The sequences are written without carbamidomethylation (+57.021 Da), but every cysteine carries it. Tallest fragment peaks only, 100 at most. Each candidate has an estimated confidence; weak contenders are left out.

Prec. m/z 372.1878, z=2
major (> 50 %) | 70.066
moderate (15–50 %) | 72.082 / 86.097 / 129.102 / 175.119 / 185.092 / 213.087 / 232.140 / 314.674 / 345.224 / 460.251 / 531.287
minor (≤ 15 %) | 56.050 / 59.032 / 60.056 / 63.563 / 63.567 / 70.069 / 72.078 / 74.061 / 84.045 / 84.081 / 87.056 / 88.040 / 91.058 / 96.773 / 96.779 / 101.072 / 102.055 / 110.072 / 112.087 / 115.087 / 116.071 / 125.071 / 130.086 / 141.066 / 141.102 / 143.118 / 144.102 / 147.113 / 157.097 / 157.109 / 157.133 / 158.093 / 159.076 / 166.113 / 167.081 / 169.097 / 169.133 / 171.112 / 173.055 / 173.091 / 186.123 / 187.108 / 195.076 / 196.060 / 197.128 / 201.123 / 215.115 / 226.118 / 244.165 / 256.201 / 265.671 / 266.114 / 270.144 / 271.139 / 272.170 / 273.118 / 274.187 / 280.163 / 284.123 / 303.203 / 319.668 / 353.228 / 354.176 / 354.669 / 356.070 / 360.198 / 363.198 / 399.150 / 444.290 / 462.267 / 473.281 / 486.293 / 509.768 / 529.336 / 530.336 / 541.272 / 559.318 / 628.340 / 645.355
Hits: {"DPADIGR": "99%"}
Mods: none
Bond coverage: 6 of 6
Order not shown by the fragments: none
Peak identities: 175.12 is y1, 232.14 is y2, 345.22 is y3, 460.25 is y4, 531.29 is y5, 628.34 is y6, 314.67 is y6++, 213.09 is b2, 284.12 is b3, 399.15 is b4, 157.11 is y1-H2O, 158.09 is y1-NH3, 215.12 is y2-NH3, 195.08 is b2-H2O, 266.11 is b3-H2O, 88.04 is a1, 185.09 is a2, 141.10 is PA-CO internal, 143.12 is IG-CO internal, 169.10 is PA internal, 171.11 is IG internal, 70.07 is immonium P, 86.10 is immonium L/I, 112.09 is immonium R-NH3

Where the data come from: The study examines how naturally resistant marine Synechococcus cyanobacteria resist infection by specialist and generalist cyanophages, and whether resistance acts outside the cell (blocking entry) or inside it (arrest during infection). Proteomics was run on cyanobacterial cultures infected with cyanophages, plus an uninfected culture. Sample details: organism: Synechococcus; treatment: cyanophage infection. For digestion, trypsin was used. Instrument used: Q Exactive. Fragmentation used: HCD.